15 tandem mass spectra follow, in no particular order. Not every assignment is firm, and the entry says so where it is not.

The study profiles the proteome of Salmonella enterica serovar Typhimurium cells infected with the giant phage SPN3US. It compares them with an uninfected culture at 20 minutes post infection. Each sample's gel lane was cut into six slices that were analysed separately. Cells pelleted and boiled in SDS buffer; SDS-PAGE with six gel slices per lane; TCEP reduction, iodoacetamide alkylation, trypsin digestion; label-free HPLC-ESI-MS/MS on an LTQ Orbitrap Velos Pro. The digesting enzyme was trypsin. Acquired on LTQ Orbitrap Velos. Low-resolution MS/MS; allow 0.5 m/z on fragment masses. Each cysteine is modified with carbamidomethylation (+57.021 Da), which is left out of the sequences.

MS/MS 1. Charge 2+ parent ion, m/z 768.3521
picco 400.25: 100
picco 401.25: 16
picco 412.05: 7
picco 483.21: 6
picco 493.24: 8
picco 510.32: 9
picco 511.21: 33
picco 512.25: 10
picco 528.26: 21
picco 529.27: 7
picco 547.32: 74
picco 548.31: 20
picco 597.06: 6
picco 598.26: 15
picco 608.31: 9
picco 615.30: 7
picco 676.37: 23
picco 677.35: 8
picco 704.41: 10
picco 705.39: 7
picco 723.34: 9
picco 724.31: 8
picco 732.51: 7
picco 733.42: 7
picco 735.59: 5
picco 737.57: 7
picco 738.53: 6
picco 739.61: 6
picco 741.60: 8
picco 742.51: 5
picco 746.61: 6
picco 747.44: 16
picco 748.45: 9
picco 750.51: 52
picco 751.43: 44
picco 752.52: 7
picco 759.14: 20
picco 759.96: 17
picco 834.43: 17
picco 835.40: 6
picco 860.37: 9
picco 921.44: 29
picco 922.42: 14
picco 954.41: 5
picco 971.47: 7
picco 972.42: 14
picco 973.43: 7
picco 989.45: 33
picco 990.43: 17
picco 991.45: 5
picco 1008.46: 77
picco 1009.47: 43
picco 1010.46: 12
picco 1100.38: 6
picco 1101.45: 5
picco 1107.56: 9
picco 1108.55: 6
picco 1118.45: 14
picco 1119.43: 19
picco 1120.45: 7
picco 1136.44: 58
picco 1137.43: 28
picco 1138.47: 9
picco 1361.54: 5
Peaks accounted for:
y3 +PQR	400.25
y4 +F	547.32
y5 +E	676.37
y6 +A	747.44
y7 +S	834.43
y8 +S	921.44
y9 +S	1008.46
y10 +V	1107.56
y13(2+) +ADN	704.41
b6	528.26
b7 +S	615.30
b10 +SSA	860.37
b11 +E	989.45
b12 +F	1136.44
b14 +PQ	1361.54
b5-NH3	412.05
b6-H2O	510.32
b6-NH3	511.21
b7-NH3	598.26
b11-H2O	971.47
b11-NH3	972.42
b12-H2O	1118.45
b12-NH3	1119.43
y3 iso1	401.25
b6-NH3 iso1	512.25
y4 iso1	548.31
y5 iso1	677.35
y6 iso1	748.45
y7 iso1	835.40
y8 iso1	922.42
b11-NH3 iso1	973.43
b11 iso1	990.43
y9 iso1	1009.47
b12-NH3 iso1	1120.45
b12 iso1	1137.43
Rank 1: GAADNVSSSAEFPQR (firm)
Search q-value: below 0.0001 | Neutral mass: 1534.690 Da

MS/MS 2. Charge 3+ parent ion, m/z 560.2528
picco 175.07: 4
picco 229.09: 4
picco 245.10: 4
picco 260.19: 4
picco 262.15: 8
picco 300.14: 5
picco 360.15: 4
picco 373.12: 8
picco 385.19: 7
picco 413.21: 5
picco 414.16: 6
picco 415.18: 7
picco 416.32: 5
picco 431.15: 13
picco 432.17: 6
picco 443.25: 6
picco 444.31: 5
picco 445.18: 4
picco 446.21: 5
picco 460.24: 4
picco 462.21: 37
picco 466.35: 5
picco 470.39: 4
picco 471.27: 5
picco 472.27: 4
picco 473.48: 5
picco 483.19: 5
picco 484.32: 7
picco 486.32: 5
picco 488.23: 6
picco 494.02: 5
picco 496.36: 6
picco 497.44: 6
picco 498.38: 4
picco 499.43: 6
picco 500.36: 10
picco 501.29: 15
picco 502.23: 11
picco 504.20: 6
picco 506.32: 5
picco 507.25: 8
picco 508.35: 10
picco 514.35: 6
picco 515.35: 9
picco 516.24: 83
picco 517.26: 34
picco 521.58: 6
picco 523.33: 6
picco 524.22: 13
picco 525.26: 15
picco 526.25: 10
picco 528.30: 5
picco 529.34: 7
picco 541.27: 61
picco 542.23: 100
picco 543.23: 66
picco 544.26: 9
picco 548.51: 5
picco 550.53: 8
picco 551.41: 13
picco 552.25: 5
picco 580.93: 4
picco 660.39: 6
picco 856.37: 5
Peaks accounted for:
y1 +R	175.07
y6	660.39
b2 +DE	245.10
y5-H2O	541.27
y5-NH3	542.23
b4-H2O	483.19
y3 or b3	373.12
b4 or b10-H2O(2+)	501.29
Rank 1: DEQQSSATTATGETPR (good)
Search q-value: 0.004 | Neutral mass: 1677.737 Da

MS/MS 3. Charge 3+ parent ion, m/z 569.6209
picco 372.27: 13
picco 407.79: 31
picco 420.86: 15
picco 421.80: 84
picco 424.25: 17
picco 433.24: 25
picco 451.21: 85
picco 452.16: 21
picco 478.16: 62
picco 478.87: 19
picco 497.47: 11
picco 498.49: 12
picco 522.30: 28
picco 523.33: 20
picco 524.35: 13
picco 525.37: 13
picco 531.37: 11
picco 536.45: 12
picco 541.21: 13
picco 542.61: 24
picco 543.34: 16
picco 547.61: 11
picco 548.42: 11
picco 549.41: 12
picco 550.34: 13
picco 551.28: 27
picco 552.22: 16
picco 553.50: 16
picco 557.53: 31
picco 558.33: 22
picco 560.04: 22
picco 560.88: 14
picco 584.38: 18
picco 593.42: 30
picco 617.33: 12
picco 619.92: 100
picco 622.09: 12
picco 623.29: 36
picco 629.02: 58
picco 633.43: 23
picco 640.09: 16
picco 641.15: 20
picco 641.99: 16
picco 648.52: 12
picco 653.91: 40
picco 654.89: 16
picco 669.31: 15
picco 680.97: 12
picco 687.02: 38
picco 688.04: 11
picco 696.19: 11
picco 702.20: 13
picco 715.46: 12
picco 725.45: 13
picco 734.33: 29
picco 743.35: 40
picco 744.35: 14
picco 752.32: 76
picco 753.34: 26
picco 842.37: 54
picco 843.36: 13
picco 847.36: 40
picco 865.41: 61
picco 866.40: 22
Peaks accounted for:
y3 +FER	451.21
y4 +A	522.30
y5 +T	623.29
y6 +E	752.32
y7 +I	865.41
b6	743.35
b7 +V	842.37
b7(2+)	421.80
b8(2+) +I	478.16
b10(2+) +ET	593.42
b11(2+) +A	629.02
y6-H2O	734.33
b11-H2O(2+)	619.92
y7(2+) or y3-H2O	433.24
y3 iso1	452.16
b6 iso1	744.35
y6 iso1	753.34
b7 iso1	843.36
y7 iso1	866.40
Rank 1: MQQLQNVIETAFER (firm)
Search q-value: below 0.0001 | Neutral mass: 1705.841 Da

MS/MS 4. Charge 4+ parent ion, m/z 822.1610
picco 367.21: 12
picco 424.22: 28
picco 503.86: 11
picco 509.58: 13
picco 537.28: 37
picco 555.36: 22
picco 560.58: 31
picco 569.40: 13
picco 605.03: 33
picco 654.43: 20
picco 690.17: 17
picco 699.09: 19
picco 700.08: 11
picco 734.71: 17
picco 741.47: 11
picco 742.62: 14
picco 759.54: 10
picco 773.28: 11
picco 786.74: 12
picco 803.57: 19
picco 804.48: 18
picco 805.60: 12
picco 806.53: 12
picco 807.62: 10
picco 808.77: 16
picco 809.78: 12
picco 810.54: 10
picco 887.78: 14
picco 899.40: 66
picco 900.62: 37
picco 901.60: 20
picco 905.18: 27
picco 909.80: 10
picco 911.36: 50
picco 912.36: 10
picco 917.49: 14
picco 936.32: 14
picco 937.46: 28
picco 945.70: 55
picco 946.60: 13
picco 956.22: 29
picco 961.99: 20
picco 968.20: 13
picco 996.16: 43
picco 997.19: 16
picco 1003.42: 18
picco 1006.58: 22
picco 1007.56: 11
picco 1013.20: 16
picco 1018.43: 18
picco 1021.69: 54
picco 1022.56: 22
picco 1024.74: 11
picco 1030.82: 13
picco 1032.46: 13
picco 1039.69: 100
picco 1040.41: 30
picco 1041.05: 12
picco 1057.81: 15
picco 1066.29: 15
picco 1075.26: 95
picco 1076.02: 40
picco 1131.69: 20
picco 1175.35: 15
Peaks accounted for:
y15(2+)	887.78
y16(2+) +D	945.70
y17(2+) +T	996.16
y18(2+) +S	1039.69
y19(2+) +A	1075.26
y20(2+) +L	1131.69
y21(2+) +S	1175.35
y25(3+)	911.36
b6	555.36
b10	937.46
b11 +S	1024.74
b13(2+) +LA	605.03
b15(2+) +ST	699.09
b4-H2O	367.21
b5-H2O	424.22
b6-H2O	537.28
b11-H2O	1006.58
b11-H2O iso1	1007.56
Rank 1: ELAAGLPTAISLASTDETFADDLQQLLHCGK (good)
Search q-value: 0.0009 | Neutral mass: 3284.615 Da

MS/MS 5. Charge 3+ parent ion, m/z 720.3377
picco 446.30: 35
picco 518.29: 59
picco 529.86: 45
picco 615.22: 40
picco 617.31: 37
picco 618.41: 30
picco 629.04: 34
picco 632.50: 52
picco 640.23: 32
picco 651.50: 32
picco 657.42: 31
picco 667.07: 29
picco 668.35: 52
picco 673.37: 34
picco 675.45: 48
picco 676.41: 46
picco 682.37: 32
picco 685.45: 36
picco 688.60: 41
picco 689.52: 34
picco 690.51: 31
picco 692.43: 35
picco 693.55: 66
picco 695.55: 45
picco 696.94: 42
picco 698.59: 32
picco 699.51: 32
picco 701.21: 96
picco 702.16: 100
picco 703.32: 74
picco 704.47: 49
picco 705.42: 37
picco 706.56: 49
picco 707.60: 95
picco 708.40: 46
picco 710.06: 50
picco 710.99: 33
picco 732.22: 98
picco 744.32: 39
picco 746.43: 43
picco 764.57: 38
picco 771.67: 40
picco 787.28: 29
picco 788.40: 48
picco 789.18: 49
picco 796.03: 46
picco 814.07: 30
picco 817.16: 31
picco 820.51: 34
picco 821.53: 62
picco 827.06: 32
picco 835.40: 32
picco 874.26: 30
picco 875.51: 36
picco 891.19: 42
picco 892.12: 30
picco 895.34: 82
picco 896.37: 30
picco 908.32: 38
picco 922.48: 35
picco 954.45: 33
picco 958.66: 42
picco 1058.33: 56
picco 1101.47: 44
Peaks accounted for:
y4	518.29
y5 +V	617.31
y6 +D	732.22
y7 +Y	895.34
y8 +Y	1058.33
y12(2+)	746.43
y13(2+) +V	796.03
y16(2+) +GPV	922.48
b7	668.35
b10 +DNG	954.45
b11 +F	1101.47
b15(2+)	821.53
y13-NH3(2+) or y13-H2O(2+)	787.28
y7 iso1	896.37
Rank 1: MAIGPVVDNGFYYDVDLDR (firm)
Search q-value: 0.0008 | Neutral mass: 2157.991 Da

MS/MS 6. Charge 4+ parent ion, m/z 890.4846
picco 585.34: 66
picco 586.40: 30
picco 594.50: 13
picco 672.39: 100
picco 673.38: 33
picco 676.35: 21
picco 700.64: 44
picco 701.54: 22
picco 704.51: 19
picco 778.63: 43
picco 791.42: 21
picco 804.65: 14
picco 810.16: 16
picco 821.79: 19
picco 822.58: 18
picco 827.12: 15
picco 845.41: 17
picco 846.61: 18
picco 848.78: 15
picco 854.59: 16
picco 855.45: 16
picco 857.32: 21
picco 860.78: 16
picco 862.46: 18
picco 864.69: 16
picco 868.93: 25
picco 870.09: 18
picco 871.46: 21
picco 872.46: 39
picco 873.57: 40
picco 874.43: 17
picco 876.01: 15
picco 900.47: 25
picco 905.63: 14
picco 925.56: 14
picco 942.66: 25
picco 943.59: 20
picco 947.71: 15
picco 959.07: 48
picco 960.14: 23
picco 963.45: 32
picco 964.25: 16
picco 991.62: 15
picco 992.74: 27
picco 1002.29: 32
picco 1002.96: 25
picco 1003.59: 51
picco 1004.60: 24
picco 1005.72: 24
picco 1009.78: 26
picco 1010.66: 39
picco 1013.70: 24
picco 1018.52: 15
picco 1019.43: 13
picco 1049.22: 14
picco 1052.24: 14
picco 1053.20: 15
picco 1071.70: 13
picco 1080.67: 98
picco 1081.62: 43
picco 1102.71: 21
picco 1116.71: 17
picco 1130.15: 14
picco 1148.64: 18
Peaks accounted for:
y5	585.34
y6 +S	672.39
y8 +DL	900.47
y18(2+)	959.07
y19(2+) +S	1002.29
y20(2+) +V	1052.24
y21(2+) +G	1080.67
b7	704.51
b10 +GEI	1003.59
b21(2+)	1049.22
b20(2+) or y9	1013.70
y5 iso1	586.40
y6 iso1	673.38
b10 iso1	1004.60
Rank 1: VIPAPLLGEIPWLGVSPSQAATGQYLDLSPLERA (good)
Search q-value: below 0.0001 | Neutral mass: 3557.909 Da

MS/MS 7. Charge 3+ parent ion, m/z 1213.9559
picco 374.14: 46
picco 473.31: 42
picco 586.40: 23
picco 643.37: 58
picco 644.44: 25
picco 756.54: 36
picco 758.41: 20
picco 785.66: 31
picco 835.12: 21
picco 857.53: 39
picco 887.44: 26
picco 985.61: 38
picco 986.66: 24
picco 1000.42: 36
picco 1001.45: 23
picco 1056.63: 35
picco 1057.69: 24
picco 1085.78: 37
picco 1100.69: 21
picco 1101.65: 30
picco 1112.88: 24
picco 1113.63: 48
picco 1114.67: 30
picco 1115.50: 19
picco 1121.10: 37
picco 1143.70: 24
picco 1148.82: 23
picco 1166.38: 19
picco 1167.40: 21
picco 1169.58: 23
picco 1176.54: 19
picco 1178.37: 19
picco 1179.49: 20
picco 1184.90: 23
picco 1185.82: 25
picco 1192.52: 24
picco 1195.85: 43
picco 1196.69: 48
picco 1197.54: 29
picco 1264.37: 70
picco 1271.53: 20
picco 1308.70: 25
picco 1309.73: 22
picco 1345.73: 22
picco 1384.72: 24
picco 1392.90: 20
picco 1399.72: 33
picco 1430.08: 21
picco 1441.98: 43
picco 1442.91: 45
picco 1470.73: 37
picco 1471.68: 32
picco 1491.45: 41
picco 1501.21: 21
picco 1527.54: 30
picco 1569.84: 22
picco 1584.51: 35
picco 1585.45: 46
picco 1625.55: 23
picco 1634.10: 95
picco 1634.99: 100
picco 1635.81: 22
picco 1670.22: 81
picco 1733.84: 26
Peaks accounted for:
y4	374.14
y5 +V	473.31
y6 +L	586.40
y7 +G	643.37
y8 +L	756.54
y9 +T	857.53
y10 +Q	985.61
y11 +A	1056.63
y12 +L	1169.58
y14 +SQ	1384.72
y16 +QG	1569.84
y16(2+)	785.66
y17(2+) +V	835.12
y22(2+)	1085.78
y23(2+) +A	1121.10
y26(2+) +TGQ	1264.37
y29(2+) +EII	1441.98
b8	758.41
b9 +E	887.44
b10 +I	1000.42
b11 +I	1113.63
b13 +TG	1271.53
b14 +Q	1399.72
b15 +A	1470.73
b29(2+)	1442.91
b32(2+) +LGL	1584.51
b33(2+) +V	1634.10
b36(2+) +AGA	1733.84
y7 iso1	644.44
b10 iso1	1001.45
y11 iso1	1057.69
b11 iso1	1114.67
b15 iso1	1471.68
Rank 1: VACADGALEIITGQAGDDITVQGSQLAQTLGLVAGAR (firm)
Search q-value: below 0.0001 | Neutral mass: 3638.846 Da

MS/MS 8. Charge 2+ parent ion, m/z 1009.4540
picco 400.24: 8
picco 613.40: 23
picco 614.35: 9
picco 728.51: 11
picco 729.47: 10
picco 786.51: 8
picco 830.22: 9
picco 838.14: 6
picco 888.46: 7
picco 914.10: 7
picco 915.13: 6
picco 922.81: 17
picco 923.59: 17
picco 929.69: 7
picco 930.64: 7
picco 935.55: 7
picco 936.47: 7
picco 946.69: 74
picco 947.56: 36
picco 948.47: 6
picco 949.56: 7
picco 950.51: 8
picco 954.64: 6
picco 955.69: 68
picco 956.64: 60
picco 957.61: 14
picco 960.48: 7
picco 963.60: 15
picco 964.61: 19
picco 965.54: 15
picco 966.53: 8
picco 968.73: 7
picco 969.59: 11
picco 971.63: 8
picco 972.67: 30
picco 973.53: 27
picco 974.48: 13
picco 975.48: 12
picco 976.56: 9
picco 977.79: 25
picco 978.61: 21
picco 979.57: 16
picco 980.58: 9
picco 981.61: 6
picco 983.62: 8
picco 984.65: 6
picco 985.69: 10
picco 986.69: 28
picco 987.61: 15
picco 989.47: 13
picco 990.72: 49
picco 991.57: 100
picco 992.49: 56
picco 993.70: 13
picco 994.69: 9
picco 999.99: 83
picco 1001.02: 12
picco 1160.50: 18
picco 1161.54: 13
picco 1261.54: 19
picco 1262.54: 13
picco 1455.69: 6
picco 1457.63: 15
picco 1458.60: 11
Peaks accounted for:
y3 +KPR	400.24
y5 +NV	613.40
y6 +D	728.51
y7 +C	888.46
y8 +T	989.47
y10 +GN	1160.50
y11 +T	1261.54
y13 +PV	1457.63
y14(2+) +N	786.51
a8 or y15(2+)	830.22
y17(2+) or b17(2+)	922.81
p-H2O(2+)	999.99
y5 iso1	614.35
y10 iso1	1161.54
y11 iso1	1262.54
y13 iso1	1458.60
Rank 1: (+42.01)-MGESNPVTGNTCDNVKPR (firm)
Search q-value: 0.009 | Neutral mass: 2016.893 Da

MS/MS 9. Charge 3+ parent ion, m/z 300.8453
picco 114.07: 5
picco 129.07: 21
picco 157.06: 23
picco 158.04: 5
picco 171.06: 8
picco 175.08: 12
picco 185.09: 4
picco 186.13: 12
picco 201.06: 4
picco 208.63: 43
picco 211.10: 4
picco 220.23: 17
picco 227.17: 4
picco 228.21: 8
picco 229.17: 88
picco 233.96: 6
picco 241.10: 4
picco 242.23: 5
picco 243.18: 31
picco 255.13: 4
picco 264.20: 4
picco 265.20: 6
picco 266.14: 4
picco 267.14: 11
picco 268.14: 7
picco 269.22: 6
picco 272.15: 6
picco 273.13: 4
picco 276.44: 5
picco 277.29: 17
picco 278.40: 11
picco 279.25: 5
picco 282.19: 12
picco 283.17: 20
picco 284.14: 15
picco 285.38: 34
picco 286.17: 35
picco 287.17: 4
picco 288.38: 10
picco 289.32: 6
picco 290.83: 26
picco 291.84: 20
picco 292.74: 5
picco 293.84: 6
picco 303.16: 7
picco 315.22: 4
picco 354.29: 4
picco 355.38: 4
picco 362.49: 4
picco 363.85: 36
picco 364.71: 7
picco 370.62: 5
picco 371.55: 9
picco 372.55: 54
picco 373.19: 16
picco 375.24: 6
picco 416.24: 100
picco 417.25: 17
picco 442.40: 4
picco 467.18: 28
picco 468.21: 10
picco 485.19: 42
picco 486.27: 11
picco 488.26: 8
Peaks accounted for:
y1 +R	175.08
y2 +Q	303.16
y3 +L	416.24
y3(2+)	208.63
y4(2+) +I	265.20
y6(2+) +QS	372.55
b2 +GV	157.06
b5 +QSI	485.19
b5(2+)	243.18
b7(2+) +LQ	363.85
y2-NH3	286.17
b3-H2O	267.14
b6-H2O(2+)	290.83
a2	129.07
y3 iso1	417.25
b5 iso1	486.27
Rank 1: GVQSILQR (tentative); alternatively GVQSLLQR (tentative)
Neutral mass: 899.514 Da

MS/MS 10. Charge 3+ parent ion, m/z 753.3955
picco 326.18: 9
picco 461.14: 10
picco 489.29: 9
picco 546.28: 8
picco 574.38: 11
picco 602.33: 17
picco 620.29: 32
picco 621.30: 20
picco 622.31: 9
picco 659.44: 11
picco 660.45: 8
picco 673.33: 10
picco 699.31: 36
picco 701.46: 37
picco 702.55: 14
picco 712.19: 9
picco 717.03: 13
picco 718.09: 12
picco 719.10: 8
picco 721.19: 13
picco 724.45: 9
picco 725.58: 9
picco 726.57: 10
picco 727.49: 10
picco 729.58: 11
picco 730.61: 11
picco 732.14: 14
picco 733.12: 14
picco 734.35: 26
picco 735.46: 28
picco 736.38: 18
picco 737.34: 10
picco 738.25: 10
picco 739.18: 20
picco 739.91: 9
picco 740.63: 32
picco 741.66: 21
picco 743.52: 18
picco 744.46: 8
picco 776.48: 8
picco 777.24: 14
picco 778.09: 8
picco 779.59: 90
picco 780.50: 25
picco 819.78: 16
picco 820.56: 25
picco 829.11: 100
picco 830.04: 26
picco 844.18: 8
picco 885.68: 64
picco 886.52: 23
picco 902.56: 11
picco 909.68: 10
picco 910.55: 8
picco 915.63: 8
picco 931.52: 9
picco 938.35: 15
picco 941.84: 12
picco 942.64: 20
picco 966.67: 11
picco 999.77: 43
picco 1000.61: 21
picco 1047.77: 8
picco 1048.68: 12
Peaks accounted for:
y5	620.29
y6 +D	735.46
y14(2+)	779.59
y15(2+) +V	829.11
y16(2+) +L	885.68
y18(2+) +DL	999.77
y19(3+) +P	699.31
b4	489.29
b5 +L	602.33
b19-H2O(2+)	1047.77
b6 or y12(2+)	701.46
Rank 1: YPDLLVGVRPNGLEDTPQFK (good)
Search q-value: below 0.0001 | Neutral mass: 2257.165 Da

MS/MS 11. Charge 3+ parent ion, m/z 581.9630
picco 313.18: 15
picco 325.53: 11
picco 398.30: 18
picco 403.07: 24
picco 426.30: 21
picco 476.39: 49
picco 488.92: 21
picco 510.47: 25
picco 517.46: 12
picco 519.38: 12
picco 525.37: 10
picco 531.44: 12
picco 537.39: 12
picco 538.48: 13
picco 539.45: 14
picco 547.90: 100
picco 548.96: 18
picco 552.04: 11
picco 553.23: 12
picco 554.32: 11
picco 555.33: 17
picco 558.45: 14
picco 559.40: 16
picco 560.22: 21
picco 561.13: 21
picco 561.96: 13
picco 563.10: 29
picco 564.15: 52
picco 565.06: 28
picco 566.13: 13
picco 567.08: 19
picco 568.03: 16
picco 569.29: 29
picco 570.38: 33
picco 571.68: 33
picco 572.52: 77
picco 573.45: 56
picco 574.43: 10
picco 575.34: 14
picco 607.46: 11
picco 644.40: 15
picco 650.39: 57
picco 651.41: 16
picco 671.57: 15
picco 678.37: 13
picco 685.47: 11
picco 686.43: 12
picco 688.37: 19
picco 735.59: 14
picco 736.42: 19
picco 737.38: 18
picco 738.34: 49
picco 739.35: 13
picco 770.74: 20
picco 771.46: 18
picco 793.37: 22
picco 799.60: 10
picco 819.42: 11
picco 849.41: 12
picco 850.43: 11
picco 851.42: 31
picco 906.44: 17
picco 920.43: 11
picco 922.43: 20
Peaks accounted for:
y5	531.44
y6 +F	678.37
y7 +D	793.37
y10(2+) +PGF	547.90
b6	650.39
b9(2+) +PGF	476.39
b11(2+) +DF	607.46
b12(2+) +Q	671.57
b13(2+) +Q	735.59
b15(2+) +AG	799.60
y4 or b8(2+)	403.07
b6 iso1	651.41
Rank 1: SHLALQPGFDFQQAGK (firm)
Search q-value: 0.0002 | Neutral mass: 1742.867 Da

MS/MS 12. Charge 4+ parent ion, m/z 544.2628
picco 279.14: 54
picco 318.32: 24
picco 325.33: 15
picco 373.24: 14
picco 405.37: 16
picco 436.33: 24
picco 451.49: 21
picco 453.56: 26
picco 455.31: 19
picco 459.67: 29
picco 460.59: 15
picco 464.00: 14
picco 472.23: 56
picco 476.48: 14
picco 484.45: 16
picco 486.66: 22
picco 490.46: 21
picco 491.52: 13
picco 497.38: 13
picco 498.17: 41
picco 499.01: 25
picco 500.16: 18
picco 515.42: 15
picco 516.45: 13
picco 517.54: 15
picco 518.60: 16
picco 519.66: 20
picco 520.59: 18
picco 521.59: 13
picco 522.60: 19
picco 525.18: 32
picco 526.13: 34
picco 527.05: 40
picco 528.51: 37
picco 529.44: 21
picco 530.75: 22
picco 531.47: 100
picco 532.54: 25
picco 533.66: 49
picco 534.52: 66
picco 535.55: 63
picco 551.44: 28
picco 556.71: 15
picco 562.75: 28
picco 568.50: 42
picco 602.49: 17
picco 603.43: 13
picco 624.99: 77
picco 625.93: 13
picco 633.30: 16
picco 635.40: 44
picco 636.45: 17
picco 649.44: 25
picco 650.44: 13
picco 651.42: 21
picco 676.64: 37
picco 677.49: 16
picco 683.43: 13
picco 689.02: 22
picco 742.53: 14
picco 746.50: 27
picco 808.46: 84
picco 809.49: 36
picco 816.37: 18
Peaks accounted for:
y10(2+)	624.99
y11(2+) +Q	689.02
y12(2+) +D	746.50
y12(3+)	498.17
y14(3+) +PN	568.50
b3 +CVI	373.24
b4 +V	472.23
b6 +PN	683.43
b9-H2O(2+)	528.51
y9(2+) or b5-H2O	551.44
Rank 1: CVIVPNDQM(+15.99)ETPHYSVLR (firm)
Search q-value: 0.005 | Neutral mass: 2173.022 Da

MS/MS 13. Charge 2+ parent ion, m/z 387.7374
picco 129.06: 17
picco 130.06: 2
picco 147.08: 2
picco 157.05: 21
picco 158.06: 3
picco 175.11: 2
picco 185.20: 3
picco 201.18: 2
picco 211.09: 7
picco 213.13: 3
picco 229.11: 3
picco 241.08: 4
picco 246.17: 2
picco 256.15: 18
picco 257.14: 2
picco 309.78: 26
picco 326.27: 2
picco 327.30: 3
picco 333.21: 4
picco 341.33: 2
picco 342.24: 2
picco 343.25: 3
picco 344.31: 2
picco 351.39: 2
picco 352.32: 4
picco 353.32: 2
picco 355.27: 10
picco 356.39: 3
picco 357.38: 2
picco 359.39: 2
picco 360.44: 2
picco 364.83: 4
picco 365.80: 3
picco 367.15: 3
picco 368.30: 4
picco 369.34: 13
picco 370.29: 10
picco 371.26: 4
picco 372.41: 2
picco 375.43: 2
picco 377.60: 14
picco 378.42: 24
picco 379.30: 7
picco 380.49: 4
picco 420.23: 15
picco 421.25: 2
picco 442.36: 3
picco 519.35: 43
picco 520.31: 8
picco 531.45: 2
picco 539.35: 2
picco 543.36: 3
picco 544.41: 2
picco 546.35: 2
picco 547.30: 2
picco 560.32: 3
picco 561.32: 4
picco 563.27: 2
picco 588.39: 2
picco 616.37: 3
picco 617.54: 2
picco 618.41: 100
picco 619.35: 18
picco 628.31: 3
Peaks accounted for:
y1 +K	147.08
y2 +V	246.17
y3 +S	333.21
y4 +S	420.23
y5 +V	519.35
y6 +V	618.41
y6(2+)	309.78
b2 +GV	157.05
b3 +V	256.15
b4 +V	355.27
b5 +S	442.36
b7 +SV	628.31
y2-NH3	229.11
a2 or y1-H2O	129.06
b4 iso1	356.39
y4 iso1	421.25
y5 iso1	520.31
y6 iso1	619.35
Rank 1: GVVVSSVK (firm)
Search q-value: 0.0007 | Neutral mass: 773.460 Da

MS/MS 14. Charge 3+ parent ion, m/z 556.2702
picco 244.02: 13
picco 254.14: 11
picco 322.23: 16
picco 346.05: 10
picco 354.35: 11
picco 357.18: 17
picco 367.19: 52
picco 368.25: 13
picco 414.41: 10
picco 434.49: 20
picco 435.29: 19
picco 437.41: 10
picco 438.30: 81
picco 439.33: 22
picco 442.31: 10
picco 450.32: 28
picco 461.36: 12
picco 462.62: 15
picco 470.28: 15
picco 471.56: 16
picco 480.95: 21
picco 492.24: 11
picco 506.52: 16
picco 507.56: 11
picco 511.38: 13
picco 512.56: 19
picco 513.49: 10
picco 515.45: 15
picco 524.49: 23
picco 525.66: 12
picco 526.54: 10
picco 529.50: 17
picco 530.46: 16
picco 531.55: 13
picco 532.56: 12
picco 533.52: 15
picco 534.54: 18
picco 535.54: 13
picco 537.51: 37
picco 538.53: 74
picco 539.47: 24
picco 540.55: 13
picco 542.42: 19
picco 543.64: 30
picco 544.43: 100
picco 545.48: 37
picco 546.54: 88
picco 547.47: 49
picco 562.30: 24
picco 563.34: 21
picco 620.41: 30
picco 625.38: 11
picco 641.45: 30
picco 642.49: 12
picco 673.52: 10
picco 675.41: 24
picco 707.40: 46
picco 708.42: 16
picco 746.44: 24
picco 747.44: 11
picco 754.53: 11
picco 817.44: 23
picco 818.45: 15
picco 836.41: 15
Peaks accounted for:
y2 +FR	322.23
y3 +Q	450.32
y5 +GL	620.41
y6 +S	707.40
y7 +E	836.41
b9(2+)	480.95
b10(2+) +S	524.49
b13(2+) +GLQ	673.52
y6 iso1	708.42
Rank 1: EKDGVNSTESGLQFR (firm)
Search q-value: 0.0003 | Neutral mass: 1665.789 Da

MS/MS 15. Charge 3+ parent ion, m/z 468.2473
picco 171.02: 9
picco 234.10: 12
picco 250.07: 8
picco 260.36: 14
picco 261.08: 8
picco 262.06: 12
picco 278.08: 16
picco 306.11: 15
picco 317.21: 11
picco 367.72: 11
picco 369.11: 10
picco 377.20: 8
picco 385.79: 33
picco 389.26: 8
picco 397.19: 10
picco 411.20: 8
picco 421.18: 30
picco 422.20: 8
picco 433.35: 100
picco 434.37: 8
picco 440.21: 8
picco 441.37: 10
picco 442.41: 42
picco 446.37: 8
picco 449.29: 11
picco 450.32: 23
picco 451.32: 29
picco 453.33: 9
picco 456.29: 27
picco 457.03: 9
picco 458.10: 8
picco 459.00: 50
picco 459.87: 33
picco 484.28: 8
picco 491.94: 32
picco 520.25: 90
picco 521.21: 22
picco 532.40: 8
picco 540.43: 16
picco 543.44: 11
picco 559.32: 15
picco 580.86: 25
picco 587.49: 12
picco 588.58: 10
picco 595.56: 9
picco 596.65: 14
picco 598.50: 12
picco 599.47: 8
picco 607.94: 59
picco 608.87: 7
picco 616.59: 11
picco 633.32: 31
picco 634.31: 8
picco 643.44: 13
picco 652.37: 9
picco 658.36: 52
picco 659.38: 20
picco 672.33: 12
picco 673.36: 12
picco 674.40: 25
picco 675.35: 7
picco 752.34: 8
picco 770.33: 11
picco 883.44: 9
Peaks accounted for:
y2 +MR	306.11
y3 +D	421.18
y4 +V	520.25
y5 +L	633.32
y5(2+)	317.21
y6(2+) +T	367.72
b2 +VA	171.02
b5 +EAL	484.28
b6 +N	598.50
b8 +AT	770.33
b8(2+)	385.79
b9 +L	883.44
b9(2+)	442.41
b10(2+) +V	491.94
b9-H2O(2+)	433.35
y3 iso1	422.20
y4 iso1	521.21
y5 iso1	634.31
Rank 1: VAEALNATLVDMR (firm)
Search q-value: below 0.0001 | Neutral mass: 1401.720 Da